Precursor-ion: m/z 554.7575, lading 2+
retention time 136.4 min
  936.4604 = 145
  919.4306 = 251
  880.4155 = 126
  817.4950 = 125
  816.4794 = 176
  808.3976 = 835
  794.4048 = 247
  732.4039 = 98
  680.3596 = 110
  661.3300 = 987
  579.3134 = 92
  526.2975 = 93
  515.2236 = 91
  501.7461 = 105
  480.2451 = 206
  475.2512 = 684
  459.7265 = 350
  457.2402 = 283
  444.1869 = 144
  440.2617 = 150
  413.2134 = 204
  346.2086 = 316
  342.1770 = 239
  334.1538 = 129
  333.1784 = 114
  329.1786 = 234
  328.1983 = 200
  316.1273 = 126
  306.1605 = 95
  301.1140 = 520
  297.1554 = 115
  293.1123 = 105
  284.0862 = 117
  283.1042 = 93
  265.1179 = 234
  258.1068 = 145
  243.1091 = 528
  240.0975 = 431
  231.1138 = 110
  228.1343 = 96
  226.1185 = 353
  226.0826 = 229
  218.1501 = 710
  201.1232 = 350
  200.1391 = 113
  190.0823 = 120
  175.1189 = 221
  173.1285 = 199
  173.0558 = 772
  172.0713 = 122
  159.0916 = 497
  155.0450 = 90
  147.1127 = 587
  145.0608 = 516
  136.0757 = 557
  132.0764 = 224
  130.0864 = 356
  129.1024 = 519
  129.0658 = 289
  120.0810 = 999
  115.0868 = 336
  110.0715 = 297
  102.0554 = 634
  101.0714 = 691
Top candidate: [+43.0058]-EQFWEQAK
ID confidence: 99%
Modified residues: carbamylation on the N-terminus
Chemical formula: C50H69N13O16
Error: +1.7 ppm
Explained intensity: 67%
Source protein: Drebrin (DBN1, Q16643)
Protein positions: 178-185
Neutral mass: 1107.500 Da
Identified fragments: {"immonium F": 120.08, "y5": 661.33, "y6": 808.40, "b1": 173.06, "y2": 218.15, "immonium Q": 101.07, "y4": 475.25, "immonium E": 102.06, "y1": 147.11, "b2": 301.11, "y1-H2O": 129.10, "a1": 145.06, "immonium W": 159.09, "internal EQ-H2O": 240.10, "y1-NH3": 130.09, "y2-NH3": 201.12, "y7-H2O 2+": 459.73, "y3": 346.21, "y4-H2O": 457.24, "y7-NH3": 919.43, "y3-NH3": 329.18, "y3-H2O": 328.20, "y7": 936.46, "internal EQ": 258.11, "internal WEQ": 444.19, "internal FW": 334.15, "internal WE": 316.13, "b2-NH3": 284.09, "y2-H2O": 200.14, "internal FW-CO": 306.16, "b2-H2O": 283.10, "internal WEQA": 515.22}

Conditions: Organism of origin: Homo sapiens. Conditions of this sample: material: cell line; strain: SNU119. Proteins were subjected to digestion with trypsin. Fragmentation method: HCD.